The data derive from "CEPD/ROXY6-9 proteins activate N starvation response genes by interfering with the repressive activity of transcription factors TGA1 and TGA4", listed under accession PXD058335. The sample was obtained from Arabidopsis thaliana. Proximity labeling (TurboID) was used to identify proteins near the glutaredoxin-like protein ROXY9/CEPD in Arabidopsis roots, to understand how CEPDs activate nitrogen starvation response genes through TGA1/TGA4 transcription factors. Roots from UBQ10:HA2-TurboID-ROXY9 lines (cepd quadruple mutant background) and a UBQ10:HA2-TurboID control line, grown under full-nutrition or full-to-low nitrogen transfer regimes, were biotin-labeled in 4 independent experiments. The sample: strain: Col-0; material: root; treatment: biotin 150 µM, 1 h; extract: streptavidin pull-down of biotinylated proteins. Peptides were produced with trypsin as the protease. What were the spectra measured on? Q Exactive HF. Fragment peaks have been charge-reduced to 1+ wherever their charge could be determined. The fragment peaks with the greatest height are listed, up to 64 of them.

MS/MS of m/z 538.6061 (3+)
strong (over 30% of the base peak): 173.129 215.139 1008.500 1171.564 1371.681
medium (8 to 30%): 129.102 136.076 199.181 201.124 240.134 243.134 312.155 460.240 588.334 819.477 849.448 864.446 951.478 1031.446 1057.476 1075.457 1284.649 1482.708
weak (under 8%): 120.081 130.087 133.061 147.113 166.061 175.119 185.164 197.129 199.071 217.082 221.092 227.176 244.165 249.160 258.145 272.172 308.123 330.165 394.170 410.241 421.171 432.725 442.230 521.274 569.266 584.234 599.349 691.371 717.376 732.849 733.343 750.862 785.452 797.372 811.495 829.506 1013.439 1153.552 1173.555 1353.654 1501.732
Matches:
#1 LESIYGSFEKPSEK	99%
Modifications: none
Monoisotopic mass: 1612.7985 Da
Mass error: -1.2 ppm
Matched intensity: 75%
Cleavages seen: 11 of 13
Peak assignments: imm F = 120.081; y1-H2O = 129.102; y1-NH3 = 130.087; imm Y = 136.076; y1 = 147.113; int SI-CO = 173.129; int ES-H2O = 199.071; int SI = 201.124; a2 = 215.139; int ES = 217.082; int YG = 221.092; b2 = 243.134; y2-H2O = 258.145; int YGS = 308.123; b3-H2O = 312.155; b3 = 330.165; int GSFE = 421.171; y7^2+ = 432.725; y4-H2O = 442.230; y4 = 460.240; y5 = 588.334; y6 = 717.376; y13^2+ = 750.862; y7 = 864.446; y8 = 951.478; y9 = 1008.500; y10-H2O = 1153.552; y10 = 1171.564; y11 = 1284.649; y12 = 1371.681; y13-H2O = 1482.708